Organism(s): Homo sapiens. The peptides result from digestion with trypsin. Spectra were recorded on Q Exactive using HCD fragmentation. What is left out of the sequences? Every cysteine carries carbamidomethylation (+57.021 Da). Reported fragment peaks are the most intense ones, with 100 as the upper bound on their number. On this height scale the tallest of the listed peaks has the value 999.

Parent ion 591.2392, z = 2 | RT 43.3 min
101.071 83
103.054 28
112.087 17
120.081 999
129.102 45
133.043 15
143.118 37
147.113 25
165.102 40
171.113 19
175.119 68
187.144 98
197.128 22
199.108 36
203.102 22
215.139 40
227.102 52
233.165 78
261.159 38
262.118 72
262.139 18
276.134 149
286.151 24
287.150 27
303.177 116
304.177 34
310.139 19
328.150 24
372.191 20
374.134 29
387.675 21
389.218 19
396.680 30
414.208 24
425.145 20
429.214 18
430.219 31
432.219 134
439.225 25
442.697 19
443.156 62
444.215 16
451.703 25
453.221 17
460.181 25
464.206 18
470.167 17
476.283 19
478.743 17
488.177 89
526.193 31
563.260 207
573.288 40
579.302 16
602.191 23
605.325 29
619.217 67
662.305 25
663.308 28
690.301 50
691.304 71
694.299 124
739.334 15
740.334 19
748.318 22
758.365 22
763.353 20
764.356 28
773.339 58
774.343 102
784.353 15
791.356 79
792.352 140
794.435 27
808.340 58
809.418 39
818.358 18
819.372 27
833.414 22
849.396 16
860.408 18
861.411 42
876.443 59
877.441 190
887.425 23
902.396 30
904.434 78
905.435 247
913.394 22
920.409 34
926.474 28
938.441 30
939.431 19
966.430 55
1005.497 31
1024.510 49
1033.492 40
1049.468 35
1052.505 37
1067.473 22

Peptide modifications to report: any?
Yes - cyclisation to pyroglutamate on the N-terminus.

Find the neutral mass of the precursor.
1180.464 Da, where the mass equals 2 times (m/z − 1.00728).

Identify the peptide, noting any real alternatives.
(-17.03)-QDFNMMEQR (confidence 99%)

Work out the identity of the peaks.
120.081 = F immonium, 563.260 = y4, 432.219 = y3, 694.299 = y5, 303.177 = y2, 488.177 = b4, 101.071 = Q immonium, 175.119 = y1, 619.217 = b5, 808.340 = y6, 374.134 = b3, 460.181 = a4, 286.151 = y2-NH3, 414.208 = y3-H2O, 602.191 = b5-NH3, 112.087 = R-NH3 immonium, 470.167 = b4-H2O

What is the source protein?
Gamma-adducin (ADD3, Q9UEY8), residues 47 to 55.

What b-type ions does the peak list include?
b3, b4 and b5.